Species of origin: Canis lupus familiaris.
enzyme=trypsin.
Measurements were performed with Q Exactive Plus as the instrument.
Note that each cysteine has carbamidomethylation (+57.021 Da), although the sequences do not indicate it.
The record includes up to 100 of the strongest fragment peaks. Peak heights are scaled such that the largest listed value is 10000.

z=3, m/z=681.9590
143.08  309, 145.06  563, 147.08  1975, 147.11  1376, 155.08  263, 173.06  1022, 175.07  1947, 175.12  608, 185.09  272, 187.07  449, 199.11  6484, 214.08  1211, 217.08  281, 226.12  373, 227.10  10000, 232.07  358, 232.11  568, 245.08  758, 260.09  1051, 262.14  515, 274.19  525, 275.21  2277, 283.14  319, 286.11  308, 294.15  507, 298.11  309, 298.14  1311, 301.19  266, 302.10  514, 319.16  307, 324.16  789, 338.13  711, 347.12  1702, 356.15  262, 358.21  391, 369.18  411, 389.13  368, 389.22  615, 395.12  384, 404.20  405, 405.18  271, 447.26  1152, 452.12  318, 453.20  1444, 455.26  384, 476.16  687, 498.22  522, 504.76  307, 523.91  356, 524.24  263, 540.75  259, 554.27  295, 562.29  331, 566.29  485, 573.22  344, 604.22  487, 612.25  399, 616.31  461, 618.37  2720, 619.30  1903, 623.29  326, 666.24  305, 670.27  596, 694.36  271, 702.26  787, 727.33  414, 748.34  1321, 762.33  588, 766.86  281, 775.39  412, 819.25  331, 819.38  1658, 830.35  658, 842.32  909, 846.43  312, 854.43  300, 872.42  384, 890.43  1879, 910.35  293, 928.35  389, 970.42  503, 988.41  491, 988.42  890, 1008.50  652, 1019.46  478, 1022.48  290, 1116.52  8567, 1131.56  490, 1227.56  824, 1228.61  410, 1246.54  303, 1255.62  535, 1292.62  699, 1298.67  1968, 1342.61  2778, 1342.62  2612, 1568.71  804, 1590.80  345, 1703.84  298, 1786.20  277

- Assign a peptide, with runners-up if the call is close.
  1. SSGDEPEPEPEAAEGDGDKK | near certain, 99%

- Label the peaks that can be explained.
    147.08 a2
  147.11 y1
  175.07 b2
  214.08 b3-H2O
  260.09 int. SGD
  275.21 y2
  298.14 int. PEA
  302.10 int. GDE
  324.16 int. PEP
  338.13 int. EPE-H2O
  347.12 b4
  356.15 int. EPE
  369.18 int. PEAA
  389.13 int. SGDE
  447.26 y4
  453.20 int. EPEP
  476.16 b5
  498.22 int. PEAAE
  524.24 int. PEPEA
  562.29 y5
  573.22 b6
  619.30 y6
  623.29 y12^2
  702.26 b7
  727.33 y14-H2O^2
  748.34 y7
  819.38 y8
  890.43 y9
  910.35 b9-H2O
  928.35 b9
  1019.46 y10
  1116.52 y11
  1227.56 y12-H2O
  1342.61 y13
  1568.71 y15

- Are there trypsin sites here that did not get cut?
  The missed-cleavage count is 1, with no cut after K19.

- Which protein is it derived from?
  PWWP domain-containing protein (A0A8C0Z1L4), residues 107 to 126 (shared; other genes: 3).